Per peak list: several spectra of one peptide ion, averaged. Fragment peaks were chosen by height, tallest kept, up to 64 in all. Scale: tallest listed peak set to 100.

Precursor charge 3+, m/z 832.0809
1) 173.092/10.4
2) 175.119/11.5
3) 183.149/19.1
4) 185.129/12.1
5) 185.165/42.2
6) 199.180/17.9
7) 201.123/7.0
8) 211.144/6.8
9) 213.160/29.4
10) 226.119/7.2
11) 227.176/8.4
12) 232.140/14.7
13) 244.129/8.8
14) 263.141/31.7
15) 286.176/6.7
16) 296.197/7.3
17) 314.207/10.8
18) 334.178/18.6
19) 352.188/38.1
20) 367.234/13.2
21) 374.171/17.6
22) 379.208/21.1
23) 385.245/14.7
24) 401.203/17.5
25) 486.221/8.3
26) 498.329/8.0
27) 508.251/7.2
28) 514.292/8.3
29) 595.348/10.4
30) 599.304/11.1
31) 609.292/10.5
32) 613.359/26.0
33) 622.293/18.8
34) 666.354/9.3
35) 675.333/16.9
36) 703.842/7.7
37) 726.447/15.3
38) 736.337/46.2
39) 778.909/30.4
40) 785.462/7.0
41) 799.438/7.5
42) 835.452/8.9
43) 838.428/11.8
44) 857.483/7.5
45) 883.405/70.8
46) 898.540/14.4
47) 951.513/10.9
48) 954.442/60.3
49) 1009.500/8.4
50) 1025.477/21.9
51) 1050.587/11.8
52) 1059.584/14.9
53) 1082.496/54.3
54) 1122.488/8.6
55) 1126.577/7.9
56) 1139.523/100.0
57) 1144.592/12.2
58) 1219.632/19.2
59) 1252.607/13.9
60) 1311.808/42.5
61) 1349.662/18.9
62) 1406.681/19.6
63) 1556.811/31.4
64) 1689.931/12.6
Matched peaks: [(175.12, "y1+"), (185.17, "a2+"), (213.16, "b2+"), (232.14, "y2+"), (286.18, "internal-TAL"), (296.20, "b3-H2O+"), (314.21, "b3+"), (367.23, "b4-H2O+"), (379.21, "y3+"), (385.25, "b4+"), (401.20, "internal-TALD"), (498.33, "b5+"), (508.25, "y4+"), (595.35, "b6-H2O+"), (613.36, "b6+"), (622.29, "y5+"), (857.48, "b8+"), (1082.50, "y21-NH3++"), (1122.49, "y11-H2O+"), (1126.58, "b11-H2O+"), (1144.59, "b11+")]
Sequence: IVTALDIMTEGPLGGAAFN[+0.9840]NEFGR
Assignment confidence: probable
Chemical formula: C110H172N28O36S; Explained intensity: 29%; Cleavages seen: 12 of 23; Protein: Phosphoribosylformylglycinamidine synthase (purL, P15254); Organism: Escherichia coli

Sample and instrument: organism=Escherichia coli. Fragmentation was carried out by HCD.